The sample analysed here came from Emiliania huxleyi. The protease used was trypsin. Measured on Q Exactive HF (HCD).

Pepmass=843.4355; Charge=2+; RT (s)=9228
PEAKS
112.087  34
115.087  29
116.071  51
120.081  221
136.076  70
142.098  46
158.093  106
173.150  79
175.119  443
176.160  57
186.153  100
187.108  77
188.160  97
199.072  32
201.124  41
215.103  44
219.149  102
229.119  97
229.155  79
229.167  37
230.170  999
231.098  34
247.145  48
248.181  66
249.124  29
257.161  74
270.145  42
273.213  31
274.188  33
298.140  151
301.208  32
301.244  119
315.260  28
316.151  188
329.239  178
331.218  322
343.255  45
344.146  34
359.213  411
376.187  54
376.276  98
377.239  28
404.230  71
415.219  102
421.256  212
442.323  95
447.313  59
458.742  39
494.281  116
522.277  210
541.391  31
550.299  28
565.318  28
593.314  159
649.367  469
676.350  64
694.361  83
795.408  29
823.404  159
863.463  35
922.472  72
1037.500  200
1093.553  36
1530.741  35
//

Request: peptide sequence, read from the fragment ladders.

Converting the precursor at m/z 843.4355 (2+) to neutral mass gives 1684.856 Da.

The y series goes from the C-terminus, and its starting value is water plus a proton (19.018):
y1 175.119: +156.101 = R
y2 274.188: +99.069 = V
y3 421.256: +147.068 = F
y4 550.299: +129.043 = E
y5 649.367: +99.068 = V
y7 863.463: +214.096 = a gap that may be D + V (this step gives no order)
y9 1093.553: +230.090 = a gap that may be E + T, or M + V (this step gives no order)
Final y -> MH+: 592.31 = a gap, left open

The b-ion series, read from the N-terminus, with a start of 1.007 (one proton):
b1 359.213: +358.206 = E with the terminal +229.16
b2 522.277: +163.064 = Y
b3 593.314: +71.037 = A
b4 694.361: +101.047 = T
b5 823.404: +129.043 = E
b6 922.472: +99.068 = V
b7 1037.500: +115.028 = D

The matched sequence, [TMT6plex]-EYATEVDVEFVR, has a theoretical mass of 1684.851 Da.

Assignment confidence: 99%
Peak labels:
175.119  y1 +R
274.188  y2 +V
421.256  y3 +F
550.299  y4 +E
649.367  y5 +V
863.463  y7 +VD
1093.553  y9 +TE
359.213  b1 +[TMT6plex]-E
522.277  b2 +Y
593.314  b3 +A
694.361  b4 +T
823.404  b5 +E
922.472  b6 +V
1037.500  b7 +D
158.093  y1-NH3
257.161  y2-NH3
404.230  y3-NH3
676.350  b4-H2O
331.218  a1
494.281  a2
565.318  a3
795.408  a5
187.108  int(VD-CO)
201.124  int(EV-CO)
215.103  int(VD)
219.149  int(FV-CO)
229.119  int(EV)
231.098  int(TE)
247.145  int(FV)
344.146  int(EVD)
376.187  int(VEF)
112.087  Imm-R-NH3
120.081  Imm-F
136.076  Imm-Y
230.170  cleaved tag